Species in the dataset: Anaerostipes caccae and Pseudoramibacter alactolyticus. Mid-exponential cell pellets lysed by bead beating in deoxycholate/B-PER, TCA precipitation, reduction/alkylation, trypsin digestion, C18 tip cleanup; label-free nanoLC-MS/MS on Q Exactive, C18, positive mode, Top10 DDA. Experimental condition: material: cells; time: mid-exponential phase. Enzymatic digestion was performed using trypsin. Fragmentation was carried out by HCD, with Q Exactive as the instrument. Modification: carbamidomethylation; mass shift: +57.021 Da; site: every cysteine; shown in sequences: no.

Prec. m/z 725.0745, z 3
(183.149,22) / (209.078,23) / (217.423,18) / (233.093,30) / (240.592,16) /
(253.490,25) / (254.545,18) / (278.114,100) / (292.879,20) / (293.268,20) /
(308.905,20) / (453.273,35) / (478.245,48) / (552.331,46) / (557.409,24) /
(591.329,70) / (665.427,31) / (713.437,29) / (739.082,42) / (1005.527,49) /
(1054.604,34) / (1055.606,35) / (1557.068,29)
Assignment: YNIPIIEVIINNSVLGM[Oxidation]VR
Probability: 0.90
Elemental formula: C98H165N25O28S | Precursor error: +1.8 ppm | Cleavages seen: 3 of 18 | Protein match: Acetolactate synthase (ilvB, B0MCE4) | Protein positions: 452-470 | Order not shown by the fragments: Y1-N2, I3-V14, G16-R19
Fragment matches: {"b2": 278.114, "internal PIIE": 453.273, "y4": 478.245, "y5": 591.329, "internal PIIEVI": 665.427, "y7-CH4SO": 713.437, "y10-CH4SO": 1054.604, "y10-CH4SO 13C": 1055.606}